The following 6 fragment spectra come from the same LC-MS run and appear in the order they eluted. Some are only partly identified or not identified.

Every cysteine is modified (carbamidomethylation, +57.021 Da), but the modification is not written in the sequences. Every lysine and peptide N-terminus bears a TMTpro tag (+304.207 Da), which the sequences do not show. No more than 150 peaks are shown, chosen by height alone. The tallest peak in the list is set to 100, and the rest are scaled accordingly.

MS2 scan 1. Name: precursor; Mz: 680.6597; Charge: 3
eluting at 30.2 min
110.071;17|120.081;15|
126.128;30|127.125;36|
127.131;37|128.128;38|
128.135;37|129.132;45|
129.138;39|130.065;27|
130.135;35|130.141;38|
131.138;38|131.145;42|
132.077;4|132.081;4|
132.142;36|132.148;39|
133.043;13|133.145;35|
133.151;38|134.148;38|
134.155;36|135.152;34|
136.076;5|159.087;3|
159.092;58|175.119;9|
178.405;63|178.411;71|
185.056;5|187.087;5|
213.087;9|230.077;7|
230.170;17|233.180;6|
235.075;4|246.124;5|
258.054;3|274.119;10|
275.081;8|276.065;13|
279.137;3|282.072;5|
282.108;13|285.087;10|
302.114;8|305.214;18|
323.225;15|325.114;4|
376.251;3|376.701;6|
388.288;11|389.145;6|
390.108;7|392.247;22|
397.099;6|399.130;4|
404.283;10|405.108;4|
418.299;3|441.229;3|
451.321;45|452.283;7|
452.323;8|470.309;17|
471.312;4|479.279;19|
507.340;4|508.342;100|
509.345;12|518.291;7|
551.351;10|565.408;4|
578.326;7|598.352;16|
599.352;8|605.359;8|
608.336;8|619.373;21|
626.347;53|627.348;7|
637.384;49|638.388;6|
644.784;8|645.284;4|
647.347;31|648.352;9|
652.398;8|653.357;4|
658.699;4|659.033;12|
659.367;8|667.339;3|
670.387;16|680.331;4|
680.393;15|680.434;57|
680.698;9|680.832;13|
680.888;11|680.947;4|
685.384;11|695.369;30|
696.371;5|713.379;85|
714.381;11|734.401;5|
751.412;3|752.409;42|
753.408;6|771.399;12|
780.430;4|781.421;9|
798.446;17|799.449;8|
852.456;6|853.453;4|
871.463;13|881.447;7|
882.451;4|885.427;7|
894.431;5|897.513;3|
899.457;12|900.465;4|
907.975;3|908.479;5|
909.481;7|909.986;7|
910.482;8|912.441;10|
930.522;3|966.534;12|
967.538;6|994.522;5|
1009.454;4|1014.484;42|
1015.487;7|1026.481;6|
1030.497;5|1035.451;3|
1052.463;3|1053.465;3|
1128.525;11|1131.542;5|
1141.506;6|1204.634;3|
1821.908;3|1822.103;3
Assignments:
mz,ion
451.321,y1 +K
508.342,y2 +G
637.384,y3 +E
752.409,y4 +D
912.441,y5 +C
1026.481,y6 +N
1141.506,y7 +D
392.247,b1 +S
479.279,b2 +S
626.347,b3 +F
713.379,b4 +S
899.457,b5 +W
1014.484,b6 +D
1128.525,b7 +N
619.373,y3-H2O
734.401,y4-H2O
894.431,y5-H2O
1009.454,y6-NH3
608.336,b3-H2O
695.369,b4-H2O
881.447,b5-H2O
598.352,a3
685.384,a4
871.463,a5
230.077,int DN
246.124,int SW-CO
274.119,int SW
275.081,int NC
276.065,int CD
302.114,int WD
389.145,int SWD
390.108,int DNC
405.108,int CDE
120.081,imm. F
133.043,imm. C(cam)
159.092,imm. W
305.214,tag ion
126.128,reporter ion
127.125,reporter ion
127.131,reporter ion
128.128,reporter ion
128.135,reporter ion
129.132,reporter ion
129.138,reporter ion
130.135,reporter ion
130.141,reporter ion
131.138,reporter ion
131.145,reporter ion
132.142,reporter ion
132.148,reporter ion
133.145,reporter ion
133.151,reporter ion
134.148,reporter ion
134.155,reporter ion
135.152,reporter ion
452.323,y1 iso1
509.345,y2 iso1
599.352,a3 iso1
627.348,b3 iso1
638.388,y3 iso1
696.371,b4-H2O iso1
714.381,b4 iso1
753.408,y4 iso1
882.451,b5-H2O iso1
900.465,b5 iso1
1015.487,b6 iso1
Sequence: SSFSWDNCDEGK [high, 99%]
Elemental formula: C75[13C]14H132N18[15N]4O30S
Bond coverage: 11 of 11
From protein: Ganglioside GM2 activator (GM2A, P17900)
Stretches of unproven order: none

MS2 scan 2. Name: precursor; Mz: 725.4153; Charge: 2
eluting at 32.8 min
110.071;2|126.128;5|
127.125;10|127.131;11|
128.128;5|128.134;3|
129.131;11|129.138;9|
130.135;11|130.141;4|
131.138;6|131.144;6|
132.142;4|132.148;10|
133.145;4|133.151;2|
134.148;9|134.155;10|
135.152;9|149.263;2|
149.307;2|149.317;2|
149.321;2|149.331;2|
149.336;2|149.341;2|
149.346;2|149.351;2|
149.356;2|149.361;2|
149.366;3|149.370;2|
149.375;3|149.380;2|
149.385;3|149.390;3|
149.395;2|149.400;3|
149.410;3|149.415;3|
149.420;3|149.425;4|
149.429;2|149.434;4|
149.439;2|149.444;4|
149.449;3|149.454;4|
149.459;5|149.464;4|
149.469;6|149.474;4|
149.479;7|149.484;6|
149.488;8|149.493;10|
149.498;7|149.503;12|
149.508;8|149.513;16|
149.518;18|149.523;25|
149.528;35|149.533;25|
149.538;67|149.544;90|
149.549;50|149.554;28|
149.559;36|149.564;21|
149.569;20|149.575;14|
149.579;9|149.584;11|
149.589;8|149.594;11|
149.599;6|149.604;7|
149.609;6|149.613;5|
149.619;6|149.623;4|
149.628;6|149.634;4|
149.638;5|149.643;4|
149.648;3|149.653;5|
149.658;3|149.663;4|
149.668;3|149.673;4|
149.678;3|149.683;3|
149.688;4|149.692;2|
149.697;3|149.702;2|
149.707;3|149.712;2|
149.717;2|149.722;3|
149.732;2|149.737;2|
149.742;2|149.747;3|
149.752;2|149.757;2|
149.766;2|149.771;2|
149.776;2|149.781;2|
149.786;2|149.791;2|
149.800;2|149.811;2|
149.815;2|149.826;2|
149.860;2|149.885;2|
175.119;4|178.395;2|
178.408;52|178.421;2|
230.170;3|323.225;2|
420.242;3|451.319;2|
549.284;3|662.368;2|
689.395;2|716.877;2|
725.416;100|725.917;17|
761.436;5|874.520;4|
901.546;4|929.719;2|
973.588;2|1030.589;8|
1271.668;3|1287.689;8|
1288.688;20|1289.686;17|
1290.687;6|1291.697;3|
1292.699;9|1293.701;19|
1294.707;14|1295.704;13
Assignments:
mz,ion
175.119,y1 +R
689.395,y7
901.546,y9 +IV
1030.589,y10 +E
420.242,b1 +D
549.284,b2 +E
662.368,b3 +I
761.436,b4 +V
874.520,b5 +L
973.588,b6 +V
725.416,p++
126.128,reporter ion
127.125,reporter ion
127.131,reporter ion
128.128,reporter ion
128.134,reporter ion
129.131,reporter ion
129.138,reporter ion
130.135,reporter ion
130.141,reporter ion
131.138,reporter ion
131.144,reporter ion
132.142,reporter ion
132.148,reporter ion
133.145,reporter ion
133.151,reporter ion
134.148,reporter ion
134.155,reporter ion
135.152,reporter ion
725.917,p++ iso1
Sequence: DEIVLVGGSTR [low, 45%]

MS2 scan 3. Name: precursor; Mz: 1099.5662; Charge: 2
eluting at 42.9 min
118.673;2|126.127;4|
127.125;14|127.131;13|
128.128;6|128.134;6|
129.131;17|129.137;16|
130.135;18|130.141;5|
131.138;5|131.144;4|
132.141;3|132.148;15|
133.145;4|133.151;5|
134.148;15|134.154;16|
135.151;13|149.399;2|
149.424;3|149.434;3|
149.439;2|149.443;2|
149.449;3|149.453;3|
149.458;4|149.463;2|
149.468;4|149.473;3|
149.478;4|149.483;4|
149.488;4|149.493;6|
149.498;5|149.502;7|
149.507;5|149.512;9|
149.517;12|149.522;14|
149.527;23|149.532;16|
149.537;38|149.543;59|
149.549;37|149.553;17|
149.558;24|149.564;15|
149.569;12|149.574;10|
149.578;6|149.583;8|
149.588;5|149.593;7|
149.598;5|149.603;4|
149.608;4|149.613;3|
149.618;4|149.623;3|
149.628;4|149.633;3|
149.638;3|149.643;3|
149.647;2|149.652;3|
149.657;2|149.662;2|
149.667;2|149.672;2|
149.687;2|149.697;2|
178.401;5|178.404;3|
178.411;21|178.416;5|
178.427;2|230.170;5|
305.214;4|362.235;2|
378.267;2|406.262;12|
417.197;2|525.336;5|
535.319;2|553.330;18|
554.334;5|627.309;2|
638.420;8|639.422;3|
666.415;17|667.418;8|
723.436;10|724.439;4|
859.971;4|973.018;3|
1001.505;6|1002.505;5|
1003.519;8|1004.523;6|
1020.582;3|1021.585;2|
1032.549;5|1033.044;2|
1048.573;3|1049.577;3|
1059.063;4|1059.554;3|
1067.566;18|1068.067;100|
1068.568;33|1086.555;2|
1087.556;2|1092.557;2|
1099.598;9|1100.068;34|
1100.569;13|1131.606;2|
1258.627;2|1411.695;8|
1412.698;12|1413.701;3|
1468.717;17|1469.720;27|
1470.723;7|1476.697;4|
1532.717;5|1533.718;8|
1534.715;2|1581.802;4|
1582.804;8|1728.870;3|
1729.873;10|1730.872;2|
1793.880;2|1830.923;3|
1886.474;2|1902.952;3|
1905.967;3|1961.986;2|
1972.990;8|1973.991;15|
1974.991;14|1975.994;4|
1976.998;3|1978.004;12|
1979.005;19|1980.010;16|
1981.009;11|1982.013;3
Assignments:
mz,ion
417.197,y4
1003.519,y9
1532.717,y15
406.262,b1 +T
553.330,b2 +F
666.415,b3 +I
723.436,b4 +G
1048.573,b8
1086.555,y10-CH4SO
1411.695,y14-CH4SO
1468.717,y15-CH4SO
1581.802,y16-CH4SO
1728.870,y17-CH4SO
535.319,b2-H2O
1131.606,b9-CH4SO
378.267,a1
525.336,a2
638.420,a3
1020.582,a8
1067.566,p-CH4SO++
305.214,tag ion
126.127,reporter ion
127.125,reporter ion
127.131,reporter ion
128.128,reporter ion
128.134,reporter ion
129.131,reporter ion
129.137,reporter ion
130.135,reporter ion
130.141,reporter ion
131.138,reporter ion
131.144,reporter ion
132.141,reporter ion
132.148,reporter ion
133.145,reporter ion
133.151,reporter ion
134.148,reporter ion
134.154,reporter ion
135.151,reporter ion
554.334,b2 iso1
639.422,a3 iso1
667.418,b3 iso1
724.439,b4 iso1
1004.523,y9 iso1
1021.585,a8 iso1
1049.577,b8 iso1
1087.556,y10-CH4SO iso1
1412.698,y14-CH4SO iso1
1413.701,y14-CH4SO iso2
1469.720,y15-CH4SO iso1
1470.723,y15-CH4SO iso2
1533.718,y15 iso1
1534.715,y15 iso2
Sequence: TFIGPGGNM[Oxidation]PGYLRPETA [medium, 70%]

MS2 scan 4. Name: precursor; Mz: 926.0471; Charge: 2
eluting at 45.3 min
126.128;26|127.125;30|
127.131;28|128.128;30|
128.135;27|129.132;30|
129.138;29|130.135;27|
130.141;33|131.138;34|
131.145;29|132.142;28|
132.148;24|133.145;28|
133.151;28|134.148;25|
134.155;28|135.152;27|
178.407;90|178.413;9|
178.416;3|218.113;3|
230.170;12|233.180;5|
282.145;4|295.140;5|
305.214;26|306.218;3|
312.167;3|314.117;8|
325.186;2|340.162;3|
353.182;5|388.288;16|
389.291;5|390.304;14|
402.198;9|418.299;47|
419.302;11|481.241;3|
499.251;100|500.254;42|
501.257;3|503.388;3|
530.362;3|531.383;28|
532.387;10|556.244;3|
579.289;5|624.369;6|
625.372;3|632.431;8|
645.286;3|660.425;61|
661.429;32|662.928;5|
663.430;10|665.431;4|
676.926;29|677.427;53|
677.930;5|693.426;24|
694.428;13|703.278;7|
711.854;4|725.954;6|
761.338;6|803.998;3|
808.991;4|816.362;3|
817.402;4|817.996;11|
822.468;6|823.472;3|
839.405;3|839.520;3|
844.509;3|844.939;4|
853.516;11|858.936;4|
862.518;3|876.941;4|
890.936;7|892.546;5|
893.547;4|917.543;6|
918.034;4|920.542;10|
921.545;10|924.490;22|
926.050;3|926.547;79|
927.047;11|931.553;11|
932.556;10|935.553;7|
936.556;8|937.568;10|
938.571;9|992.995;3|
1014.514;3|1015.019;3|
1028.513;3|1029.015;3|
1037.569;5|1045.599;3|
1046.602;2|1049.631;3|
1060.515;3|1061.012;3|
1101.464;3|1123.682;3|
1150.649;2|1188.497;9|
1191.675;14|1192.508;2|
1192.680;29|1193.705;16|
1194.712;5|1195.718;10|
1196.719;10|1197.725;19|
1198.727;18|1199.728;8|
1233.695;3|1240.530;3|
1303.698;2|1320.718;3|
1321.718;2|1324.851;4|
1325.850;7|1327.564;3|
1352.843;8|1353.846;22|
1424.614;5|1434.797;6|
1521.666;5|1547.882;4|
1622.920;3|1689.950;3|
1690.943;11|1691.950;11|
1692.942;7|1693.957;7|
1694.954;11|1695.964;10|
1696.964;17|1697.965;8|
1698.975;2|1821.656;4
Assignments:
mz,ion
218.113,y2 +AQ
402.198,y4 +PS
499.251,y5 +P
931.553,y6 +K
1191.675,y8 +PY
1320.718,y9 +E
418.299,b1 +L
531.383,b2 +L
660.425,b3 +E
920.542,b5 +PY
1352.843,b6 +K
676.926,b6++
481.241,y5-H2O
1303.698,y9-NH3
390.304,a1
503.388,a2
632.431,a3
892.546,a5
1324.851,a6
917.543,p-NH3++
926.050,p++
282.145,int PPS
353.182,int PPSA
693.426,int PYK
822.468,int EPYK
305.214,tag ion
126.128,reporter ion
127.125,reporter ion
127.131,reporter ion
128.128,reporter ion
128.135,reporter ion
129.132,reporter ion
129.138,reporter ion
130.135,reporter ion
130.141,reporter ion
131.138,reporter ion
131.145,reporter ion
132.142,reporter ion
132.148,reporter ion
133.145,reporter ion
133.151,reporter ion
134.148,reporter ion
134.155,reporter ion
135.152,reporter ion
306.218,tag ion iso1
419.302,b1 iso1
500.254,y5 iso1
501.257,y5 iso2
532.387,b2 iso1
661.429,b3 iso1
694.428,int PYK iso1
823.472,int EPYK iso1
893.547,a5 iso1
921.545,b5 iso1
932.556,y6 iso1
1321.718,y9 iso1
Sequence: LLEPYKPPSAQ [high, 99%]
Elemental formula: C74[13C]14H141N15[15N]4O23
Bond coverage: 7 of 10
From protein: ATPase GET3 (GET3, O43681)
Stretches of unproven order: P4-Y5, P8-S9, A10-Q11

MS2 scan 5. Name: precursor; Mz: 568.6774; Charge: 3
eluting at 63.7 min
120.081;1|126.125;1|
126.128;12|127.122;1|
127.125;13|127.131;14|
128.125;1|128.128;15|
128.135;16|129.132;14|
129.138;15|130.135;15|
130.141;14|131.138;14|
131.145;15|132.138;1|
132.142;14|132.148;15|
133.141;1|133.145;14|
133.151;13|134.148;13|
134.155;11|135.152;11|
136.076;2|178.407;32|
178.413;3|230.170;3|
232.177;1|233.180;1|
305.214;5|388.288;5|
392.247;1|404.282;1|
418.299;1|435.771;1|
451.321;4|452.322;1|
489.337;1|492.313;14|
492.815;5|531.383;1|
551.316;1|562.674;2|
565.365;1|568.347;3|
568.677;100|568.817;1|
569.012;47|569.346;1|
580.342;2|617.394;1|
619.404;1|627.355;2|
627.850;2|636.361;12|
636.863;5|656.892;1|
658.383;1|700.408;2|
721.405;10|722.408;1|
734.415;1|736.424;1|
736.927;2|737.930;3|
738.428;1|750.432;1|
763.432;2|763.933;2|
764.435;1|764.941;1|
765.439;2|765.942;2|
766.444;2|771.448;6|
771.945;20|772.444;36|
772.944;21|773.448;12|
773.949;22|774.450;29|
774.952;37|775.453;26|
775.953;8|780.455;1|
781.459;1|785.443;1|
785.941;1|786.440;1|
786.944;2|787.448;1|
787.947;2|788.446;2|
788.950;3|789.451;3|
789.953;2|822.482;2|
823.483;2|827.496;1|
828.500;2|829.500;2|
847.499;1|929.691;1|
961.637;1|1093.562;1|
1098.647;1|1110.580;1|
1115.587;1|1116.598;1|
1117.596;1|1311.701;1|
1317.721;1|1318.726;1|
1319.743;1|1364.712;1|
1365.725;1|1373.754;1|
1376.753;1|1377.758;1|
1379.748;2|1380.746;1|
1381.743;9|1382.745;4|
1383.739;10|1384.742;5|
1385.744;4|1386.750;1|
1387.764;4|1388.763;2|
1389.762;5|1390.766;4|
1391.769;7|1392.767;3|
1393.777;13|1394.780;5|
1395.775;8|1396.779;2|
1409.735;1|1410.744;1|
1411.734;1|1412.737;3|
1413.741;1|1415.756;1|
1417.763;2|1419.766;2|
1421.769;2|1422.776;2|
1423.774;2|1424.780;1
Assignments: none
Sequence: no reliable match

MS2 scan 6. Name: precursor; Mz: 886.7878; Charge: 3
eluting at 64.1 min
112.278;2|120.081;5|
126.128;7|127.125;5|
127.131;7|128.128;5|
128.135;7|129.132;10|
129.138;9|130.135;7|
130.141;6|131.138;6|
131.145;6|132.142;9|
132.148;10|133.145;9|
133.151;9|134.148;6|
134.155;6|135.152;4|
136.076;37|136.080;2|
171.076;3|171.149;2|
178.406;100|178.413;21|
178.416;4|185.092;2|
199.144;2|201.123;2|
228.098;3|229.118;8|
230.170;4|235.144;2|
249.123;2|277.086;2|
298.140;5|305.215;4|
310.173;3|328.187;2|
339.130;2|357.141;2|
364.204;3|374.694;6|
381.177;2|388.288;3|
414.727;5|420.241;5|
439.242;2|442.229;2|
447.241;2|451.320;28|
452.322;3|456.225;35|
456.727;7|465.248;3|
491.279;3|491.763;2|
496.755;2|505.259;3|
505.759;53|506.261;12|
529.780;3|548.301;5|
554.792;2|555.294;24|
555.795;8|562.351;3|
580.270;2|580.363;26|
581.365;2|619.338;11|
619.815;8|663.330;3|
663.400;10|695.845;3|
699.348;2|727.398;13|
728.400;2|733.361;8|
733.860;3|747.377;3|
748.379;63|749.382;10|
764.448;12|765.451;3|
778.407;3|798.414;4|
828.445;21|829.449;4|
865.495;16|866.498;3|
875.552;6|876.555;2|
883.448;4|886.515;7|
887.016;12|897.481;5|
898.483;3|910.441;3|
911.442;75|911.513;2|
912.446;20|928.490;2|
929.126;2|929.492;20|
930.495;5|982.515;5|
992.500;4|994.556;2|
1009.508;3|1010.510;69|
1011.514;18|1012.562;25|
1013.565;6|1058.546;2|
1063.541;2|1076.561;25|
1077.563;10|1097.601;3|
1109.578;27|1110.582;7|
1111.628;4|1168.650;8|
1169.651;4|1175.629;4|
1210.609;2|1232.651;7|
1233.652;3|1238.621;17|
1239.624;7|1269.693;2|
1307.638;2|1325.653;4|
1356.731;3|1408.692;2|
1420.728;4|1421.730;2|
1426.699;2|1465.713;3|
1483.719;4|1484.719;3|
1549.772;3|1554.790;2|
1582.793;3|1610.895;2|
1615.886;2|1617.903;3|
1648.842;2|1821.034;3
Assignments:
mz,ion
451.320,y1 +K
580.363,y2 +E
727.398,y3 +M[Oxidation]
364.204,y3++
828.445,y4 +T
414.727,y4++
929.492,y5 +T
465.248,y5++
1076.561,y6 +F
1175.629,y7 +V
1232.651,y8 +G
1420.728,y10 +ST
1549.772,y11 +E
1648.842,y12 +V
420.241,b1 +D
491.279,b2 +A
548.301,b3 +G
619.338,b4 +A
748.379,b5 +E
911.442,b6 +Y
1010.510,b7 +V
1109.578,b8 +V
1238.621,b9 +E
1325.653,b10 +S
1426.699,b11 +T
1483.719,b12 +G
1582.793,b13 +V
562.351,y2-H2O
663.400,y3-CH4SO
764.448,y4-CH4SO
865.495,y5-CH4SO
1012.562,y6-CH4SO
1058.546,y6-H2O
529.780,y6-H2O++
1111.628,y7-CH4SO
1168.650,y8-CH4SO
1269.693,y9-CH4SO
1356.731,y10-CH4SO
992.500,b7-H2O
1307.638,b10-H2O
1408.692,b11-H2O
1465.713,b12-H2O
883.448,a6
982.515,a7
1554.790,a13
171.149,int VV-CO
199.144,int VV
201.123,int VE-CO
229.118,int VE
249.123,int FT
277.086,int M[Oxidation]E
310.173,int VVE-H2O
328.187,int VVE
120.081,imm. F
136.076,imm. Y
305.215,tag ion
126.128,reporter ion
127.125,reporter ion
127.131,reporter ion
128.128,reporter ion
128.135,reporter ion
129.132,reporter ion
129.138,reporter ion
130.135,reporter ion
130.141,reporter ion
131.138,reporter ion
131.145,reporter ion
132.142,reporter ion
132.148,reporter ion
133.145,reporter ion
133.151,reporter ion
134.148,reporter ion
134.155,reporter ion
135.152,reporter ion
452.322,y1 iso1
581.365,y2 iso1
728.400,y3 iso1
749.382,b5 iso1
765.451,y4-CH4SO iso1
829.449,y4 iso1
866.498,y5-CH4SO iso1
912.446,b6 iso1
930.495,y5 iso1
1011.514,b7 iso1
1013.565,y6-CH4SO iso1
1077.563,y6 iso1
1110.582,b8 iso1
1169.651,y8-CH4SO iso1
1233.652,y8 iso1
1239.624,b9 iso1
1421.730,y10 iso1
1484.719,b12 iso1
Sequence: DAGAEYVVESTGVFTTM[Oxidation]EK [high, 99%]
Elemental formula: C104[13C]14H186N22[15N]4O40S
Bond coverage: 18 of 18
From protein: Glyceraldehyde-3-phosphate dehydrogenase (GAPDH, P04406)
Stretches of unproven order: none

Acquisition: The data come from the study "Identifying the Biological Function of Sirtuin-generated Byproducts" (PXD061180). Sampled organism(s): Homo sapiens. Recorded for this sample: strain: HCT116; material: cell lysate; extract: soluble fraction after 48-58 °C heat gradient; multiplexed treatments: water control, O-acetyl-ADP-ribose, ADP-ribose, nicotinamide, NAD, AMP (1 mM each). Digestion enzyme: trypsin. Spectra were recorded on Orbitrap Fusion Lumos using HCD fragmentation.